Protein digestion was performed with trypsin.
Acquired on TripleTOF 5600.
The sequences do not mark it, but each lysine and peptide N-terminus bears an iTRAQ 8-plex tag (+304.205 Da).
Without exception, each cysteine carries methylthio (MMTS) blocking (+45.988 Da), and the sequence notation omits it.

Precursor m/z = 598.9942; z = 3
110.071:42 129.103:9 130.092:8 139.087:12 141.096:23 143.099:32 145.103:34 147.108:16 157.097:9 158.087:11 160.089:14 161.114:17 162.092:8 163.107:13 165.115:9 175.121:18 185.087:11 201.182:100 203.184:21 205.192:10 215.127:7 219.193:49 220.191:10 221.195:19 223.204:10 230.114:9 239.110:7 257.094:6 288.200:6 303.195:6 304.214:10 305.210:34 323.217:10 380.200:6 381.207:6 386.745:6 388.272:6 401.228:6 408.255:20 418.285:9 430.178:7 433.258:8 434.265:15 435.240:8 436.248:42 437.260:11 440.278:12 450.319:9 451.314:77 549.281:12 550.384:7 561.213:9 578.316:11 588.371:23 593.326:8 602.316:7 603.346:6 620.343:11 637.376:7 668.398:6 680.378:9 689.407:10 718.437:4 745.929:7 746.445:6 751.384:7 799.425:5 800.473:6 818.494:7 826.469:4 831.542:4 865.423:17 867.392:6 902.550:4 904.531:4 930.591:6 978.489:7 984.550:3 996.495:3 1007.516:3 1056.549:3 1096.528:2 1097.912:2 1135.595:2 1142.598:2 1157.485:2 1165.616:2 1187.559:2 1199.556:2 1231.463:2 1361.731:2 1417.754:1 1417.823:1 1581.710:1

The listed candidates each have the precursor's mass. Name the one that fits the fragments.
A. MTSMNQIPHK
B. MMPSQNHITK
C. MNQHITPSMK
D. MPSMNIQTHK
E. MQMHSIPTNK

MPSMNIQTHK, candidate D. The b and y ion matches total 4 for A, 4 for B, 3 for C, 8 for D and 3 for E.

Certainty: probable
Ion assignments: 110.071 H immonium | 305.210 intact tag | 408.255 a1 | 436.248 b1 | 451.314 y1 | 588.371 y2 | 593.326 parent-NH3(3+) | 602.316 b3-H2O | 620.343 b3 | 680.378 y9(2+) | 751.384 b4 | 865.423 b5 | 978.489 b6